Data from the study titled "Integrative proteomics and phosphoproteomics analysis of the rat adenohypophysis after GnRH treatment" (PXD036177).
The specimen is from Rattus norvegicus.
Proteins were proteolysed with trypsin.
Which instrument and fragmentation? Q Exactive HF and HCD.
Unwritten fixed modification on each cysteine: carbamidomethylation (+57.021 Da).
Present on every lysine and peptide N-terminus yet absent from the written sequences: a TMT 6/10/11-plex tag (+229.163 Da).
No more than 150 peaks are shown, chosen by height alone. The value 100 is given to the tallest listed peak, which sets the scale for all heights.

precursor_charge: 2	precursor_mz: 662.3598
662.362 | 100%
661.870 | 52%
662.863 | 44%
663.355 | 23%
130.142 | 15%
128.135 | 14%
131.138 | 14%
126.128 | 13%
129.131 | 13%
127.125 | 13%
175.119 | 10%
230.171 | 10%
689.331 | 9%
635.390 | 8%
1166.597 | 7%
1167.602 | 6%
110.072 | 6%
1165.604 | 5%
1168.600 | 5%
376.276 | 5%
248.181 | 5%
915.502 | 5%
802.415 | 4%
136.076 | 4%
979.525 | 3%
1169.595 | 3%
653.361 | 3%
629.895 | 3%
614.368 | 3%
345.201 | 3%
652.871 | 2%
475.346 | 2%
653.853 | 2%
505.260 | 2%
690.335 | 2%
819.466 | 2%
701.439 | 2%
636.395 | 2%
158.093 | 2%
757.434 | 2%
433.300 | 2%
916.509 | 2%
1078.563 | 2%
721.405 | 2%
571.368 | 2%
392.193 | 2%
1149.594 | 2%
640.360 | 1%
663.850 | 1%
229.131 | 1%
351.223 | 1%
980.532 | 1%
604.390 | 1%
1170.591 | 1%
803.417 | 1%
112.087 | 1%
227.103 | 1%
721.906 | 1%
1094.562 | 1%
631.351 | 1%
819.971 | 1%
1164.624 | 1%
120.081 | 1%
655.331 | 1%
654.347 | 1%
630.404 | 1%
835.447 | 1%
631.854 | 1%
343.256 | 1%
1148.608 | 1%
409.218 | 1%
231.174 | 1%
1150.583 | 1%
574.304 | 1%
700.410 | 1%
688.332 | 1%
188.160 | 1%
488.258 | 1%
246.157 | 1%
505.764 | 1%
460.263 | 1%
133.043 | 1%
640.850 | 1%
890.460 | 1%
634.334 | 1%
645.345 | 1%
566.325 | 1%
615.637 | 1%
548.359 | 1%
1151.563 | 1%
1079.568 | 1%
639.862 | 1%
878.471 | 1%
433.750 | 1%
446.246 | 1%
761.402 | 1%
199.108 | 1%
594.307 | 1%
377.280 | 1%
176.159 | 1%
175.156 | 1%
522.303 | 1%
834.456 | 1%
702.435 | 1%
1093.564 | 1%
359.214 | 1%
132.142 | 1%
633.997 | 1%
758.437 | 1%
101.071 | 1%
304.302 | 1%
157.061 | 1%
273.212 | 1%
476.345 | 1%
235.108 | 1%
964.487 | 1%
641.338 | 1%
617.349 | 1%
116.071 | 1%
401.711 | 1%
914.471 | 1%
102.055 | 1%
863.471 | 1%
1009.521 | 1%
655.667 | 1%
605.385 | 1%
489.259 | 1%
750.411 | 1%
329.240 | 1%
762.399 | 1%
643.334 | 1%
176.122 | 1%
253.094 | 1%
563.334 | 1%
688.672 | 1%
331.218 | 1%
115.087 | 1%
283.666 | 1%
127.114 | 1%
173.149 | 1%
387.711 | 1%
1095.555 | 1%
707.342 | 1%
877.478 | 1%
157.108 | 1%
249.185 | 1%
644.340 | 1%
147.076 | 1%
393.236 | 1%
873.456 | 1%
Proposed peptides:
1) DTQDILYAR	99%
PTMs: only the fixed ones
Molecular formula: C55[13C]4H95N14[15N]O19
Calculated monoisotopic mass: 1322.7033 Da
Mass error: +1.3 ppm
Cleavages seen: 8 of 8
From protein: Citramalyl-CoA lyase, mitochondrial (Clybl, Q5I0K3)
Protein's organism: Rattus norvegicus
Residues the ladder does not order: none
Assignments: immonium Q = 101.071, immonium R-NH3 = 112.087, reporter = 126.128, reporter = 127.125, reporter = 128.135, reporter = 129.131, reporter = 130.142, reporter = 131.138, reporter M+1 = 132.142, immonium Y = 136.076, y1-H2O = 157.108, y1-NH3 = 158.093, y1 = 175.119, y1 M+1 = 176.122, y2-NH3 = 229.131, whole tag = 230.171, whole tag M+1 = 231.174, y2 = 246.157, b1 = 345.201, y3-NH3 = 392.193, y3 = 409.218, b2 = 446.246, y4 = 522.303, b3 = 574.304, y5 = 635.390, y5 M+1 = 636.395, parent-H2O²⁺ = 653.361, parent-NH3²⁺ = 653.853, parent²⁺ = 662.362, parent²⁺ M+1 = 662.863, b4 = 689.331, b4 M+1 = 690.335, y6 = 750.411, b5 = 802.415, b5 M+1 = 803.417, y7 = 878.471, b6 = 915.502, b6 M+1 = 916.509, y8 = 979.525, y8 M+1 = 980.532, b7 = 1078.563, b7 M+1 = 1079.568, b8 = 1149.594